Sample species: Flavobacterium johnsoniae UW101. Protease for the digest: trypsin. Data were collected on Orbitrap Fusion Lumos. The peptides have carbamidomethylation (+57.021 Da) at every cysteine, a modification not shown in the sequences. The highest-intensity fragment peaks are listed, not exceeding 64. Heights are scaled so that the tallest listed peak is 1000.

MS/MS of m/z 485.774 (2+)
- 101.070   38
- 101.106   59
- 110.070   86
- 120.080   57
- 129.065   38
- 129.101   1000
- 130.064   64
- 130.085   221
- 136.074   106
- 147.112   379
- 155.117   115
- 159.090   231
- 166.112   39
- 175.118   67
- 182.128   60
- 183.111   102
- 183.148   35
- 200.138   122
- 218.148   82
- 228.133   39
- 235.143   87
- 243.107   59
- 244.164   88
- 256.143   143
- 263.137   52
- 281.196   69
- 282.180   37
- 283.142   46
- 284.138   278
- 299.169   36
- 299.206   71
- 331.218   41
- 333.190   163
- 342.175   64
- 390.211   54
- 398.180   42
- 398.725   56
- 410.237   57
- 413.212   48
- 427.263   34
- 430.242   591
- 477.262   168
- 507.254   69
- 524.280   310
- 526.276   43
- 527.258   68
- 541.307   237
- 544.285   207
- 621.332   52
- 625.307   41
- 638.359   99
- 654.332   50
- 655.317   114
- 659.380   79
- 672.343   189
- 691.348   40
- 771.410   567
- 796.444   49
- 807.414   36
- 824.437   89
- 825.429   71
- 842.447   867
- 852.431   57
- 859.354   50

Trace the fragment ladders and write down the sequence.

Neutral precursor mass: 969.533 Da, from m/z 485.774 at charge 2+.

Stepping through the y ions from the C-terminus, beginning from water plus a proton (19.018):
y1 147.112: +128.094 = K
y2 333.190: +186.078 = W
y3 430.242: +97.052 = P
y4 544.285: +114.043 = N
y5 672.343: +128.058 = Q
y6 771.410: +99.067 = V
y7 842.447: +71.037 = A
Last y ion to whole peptide (MH+): 128.09 = K

From a start of one proton (1.007), the b ions read from the N-terminal end:
b2 200.138: +199.131 = a gap (could be A + K, in either order)
b3 299.206: +99.068 = V
b4 427.263: +128.057 = Q
b5 541.307: +114.044 = N
b6 638.359: +97.052 = P
b7 824.437: +186.078 = W
The gap from the last b ion to the whole peptide (MH+, less water) is 128.09, which corresponds to K

Result: KAVQNPWK, 969.540 Da (calculated).

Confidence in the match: 99%
Ion assignments: 129.101 = y(1)-H2O+, 842.447 = y(7)+, 430.242 = y(3)+, 771.410 = y(6)+, 147.112 = y(1)+, 524.280 = b(5)-NH3+, 284.138 = PW internal, 541.307 = b(5)+, 159.090 = imm W, 130.085 = y(1)-NH3+, 544.285 = y(4)+, 672.343 = y(5)+, 477.262 = p-NH3++, 333.190 = y(2)+, 256.143 = PW-CO internal, 200.138 = b(2)+, 655.317 = y(5)-NH3+, 183.111 = b(2)-NH3+, 638.359 = b(6)+, 824.437 = b(7)+, 299.206 = b(3)+, 281.196 = b(3)-H2O+, 527.258 = y(4)-NH3+, 342.175 = VQN internal, 182.128 = b(2)-H2O+, 243.107 = QN internal, 101.106 = a(1)+, 410.237 = b(4)-NH3+, 621.332 = b(6)-NH3+, 796.444 = a(7)+, 413.212 = y(3)-NH3+, 526.276 = y(4)-H2O+, 398.180 = NPW internal, 228.133 = VQ internal, 101.070 = imm Q, 282.180 = b(3)-NH3+, 299.169 = AVQ internal, 807.414 = b(7)-NH3+, 427.263 = b(4)+